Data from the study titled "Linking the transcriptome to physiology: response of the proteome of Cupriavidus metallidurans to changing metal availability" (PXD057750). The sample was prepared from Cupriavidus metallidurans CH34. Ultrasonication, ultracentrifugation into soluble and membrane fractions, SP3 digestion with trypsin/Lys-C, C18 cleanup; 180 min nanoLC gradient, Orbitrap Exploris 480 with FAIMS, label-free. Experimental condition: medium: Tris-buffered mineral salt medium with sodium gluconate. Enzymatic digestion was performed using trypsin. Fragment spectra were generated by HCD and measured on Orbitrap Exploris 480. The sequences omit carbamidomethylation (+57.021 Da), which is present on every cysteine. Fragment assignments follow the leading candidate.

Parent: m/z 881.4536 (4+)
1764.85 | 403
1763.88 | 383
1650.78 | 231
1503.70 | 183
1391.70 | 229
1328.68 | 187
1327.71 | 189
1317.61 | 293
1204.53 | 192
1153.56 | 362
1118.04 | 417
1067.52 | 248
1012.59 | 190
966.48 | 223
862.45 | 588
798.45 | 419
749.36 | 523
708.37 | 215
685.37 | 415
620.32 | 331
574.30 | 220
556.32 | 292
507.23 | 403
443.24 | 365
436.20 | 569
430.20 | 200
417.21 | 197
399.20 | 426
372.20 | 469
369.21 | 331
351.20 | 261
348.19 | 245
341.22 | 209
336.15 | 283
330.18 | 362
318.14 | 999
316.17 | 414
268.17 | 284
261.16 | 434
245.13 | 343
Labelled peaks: 436.20 = y4+, 507.23 = y5+, 620.32 = y6+, 749.36 = y7+, 862.45 = y8+, 261.16 = b2+, 348.19 = b3+, 1650.78 = b15+, 1763.88 = b16+, 372.20 = y4-CH4SO+, 443.24 = y5-CH4SO+, 556.32 = y6-CH4SO+, 685.37 = y7-CH4SO+, 798.45 = y8-CH4SO+, 330.18 = b3-H2O+, 268.17 = PLG internal, 316.17 = PFA internal, 369.21 = PLGT internal, 417.21 = TPFA internal
Putative peptide: IFSVSGDVERPGNYEIPLGTPFATLLELAGGM(ox)R
Probability correct: 90%
Not ruled out: none
Modifications: oxidation on M32 | Chemical formula: C158H248N40O49S | Calculated mass: 3521.7865 Da | Error: -0.3 ppm | Explained intensity: 54%